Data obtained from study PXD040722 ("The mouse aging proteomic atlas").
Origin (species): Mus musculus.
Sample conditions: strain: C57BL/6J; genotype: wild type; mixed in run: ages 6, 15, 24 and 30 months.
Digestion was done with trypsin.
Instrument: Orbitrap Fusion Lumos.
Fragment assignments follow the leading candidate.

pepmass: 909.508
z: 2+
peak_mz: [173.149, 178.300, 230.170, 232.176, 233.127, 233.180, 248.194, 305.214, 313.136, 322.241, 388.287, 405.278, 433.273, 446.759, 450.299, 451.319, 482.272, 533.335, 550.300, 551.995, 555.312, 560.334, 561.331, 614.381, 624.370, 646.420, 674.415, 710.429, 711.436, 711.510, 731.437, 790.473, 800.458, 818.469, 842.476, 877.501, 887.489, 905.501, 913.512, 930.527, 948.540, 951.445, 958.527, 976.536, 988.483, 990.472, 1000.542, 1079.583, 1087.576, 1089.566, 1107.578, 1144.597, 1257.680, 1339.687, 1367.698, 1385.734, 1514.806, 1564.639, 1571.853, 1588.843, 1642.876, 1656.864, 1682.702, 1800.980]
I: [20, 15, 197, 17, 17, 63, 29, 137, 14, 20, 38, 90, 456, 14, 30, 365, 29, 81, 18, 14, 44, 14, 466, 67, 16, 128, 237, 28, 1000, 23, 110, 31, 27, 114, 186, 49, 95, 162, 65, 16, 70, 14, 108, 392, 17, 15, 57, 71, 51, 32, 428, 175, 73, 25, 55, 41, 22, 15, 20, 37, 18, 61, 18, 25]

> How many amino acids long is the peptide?
The peptide has 11 residues.

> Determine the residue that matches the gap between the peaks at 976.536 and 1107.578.
The distance between the peaks is 131.042, which fits the residue mass of methionine (M), 131.040.

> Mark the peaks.
ion	m/z
y1 +K[TMTpro]	451.319
y2 +Y	614.381
y3 +P	711.436
y4 +M	842.476
y5 +A	913.512
y6 +S	1000.542
y7 +S	1087.576
y8 +G	1144.597
y9 +I	1257.680
y10 +Q	1385.734
b1 +[TMTpro]-Q	433.273
b2 +Q	561.331
b3 +I	674.415
b4 +G	731.437
b5 +S	818.469
b6 +S	905.501
b7 +A	976.536
b8 +M	1107.578
b10 +PY	1367.698
b5-H2O	800.458
b6-H2O	887.489
b7-H2O	958.527
b8-H2O	1089.566
a1	405.278
a2	533.335
a3	646.420
a5	790.473
a6	877.501
a7	948.540
a8	1079.583
intact tag	305.214

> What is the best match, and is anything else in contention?
[TMTpro]-QQIGSSAMPYK[TMTpro]
Estimated confidence: 0.99